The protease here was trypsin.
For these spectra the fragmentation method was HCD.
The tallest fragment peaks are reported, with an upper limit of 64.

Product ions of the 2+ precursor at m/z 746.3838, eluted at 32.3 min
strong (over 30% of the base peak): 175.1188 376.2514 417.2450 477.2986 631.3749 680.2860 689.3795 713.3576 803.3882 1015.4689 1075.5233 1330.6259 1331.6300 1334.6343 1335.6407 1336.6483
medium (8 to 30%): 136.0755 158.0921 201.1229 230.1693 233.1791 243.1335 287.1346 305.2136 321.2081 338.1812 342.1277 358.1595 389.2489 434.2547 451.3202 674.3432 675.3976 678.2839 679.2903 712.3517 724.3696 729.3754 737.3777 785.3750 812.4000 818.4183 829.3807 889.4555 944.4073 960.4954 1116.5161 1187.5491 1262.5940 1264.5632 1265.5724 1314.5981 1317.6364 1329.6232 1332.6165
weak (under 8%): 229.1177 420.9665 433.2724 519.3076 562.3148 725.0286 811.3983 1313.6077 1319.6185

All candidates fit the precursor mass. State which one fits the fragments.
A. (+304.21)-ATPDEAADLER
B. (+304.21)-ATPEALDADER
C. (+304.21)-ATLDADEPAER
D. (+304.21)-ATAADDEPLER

A, namely (+304.21)-ATPDEAADLER. Matched b and y fragment ions: 14 for A, 6 for B, 6 for C and 8 for D.

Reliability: 99%
Peak identities: y3 (417.2450), y1 (175.1188), y7 (803.3882), y9 (1015.4689), b8 (1075.5233), b2 (477.2986), b1 (376.2514), b4 (689.3795), y10 (1116.5161), y6 (674.3432), b5 (818.4183), precursor-H2O++ (737.3777), b10 (1317.6364), internal-DLE (358.1595), intact tag (305.2136), y1-NH3 (158.0921), internal-PDE (342.1277), b6 (889.4555), b7 (960.4954), y7-H2O (785.3750), y2-NH3 (287.1346)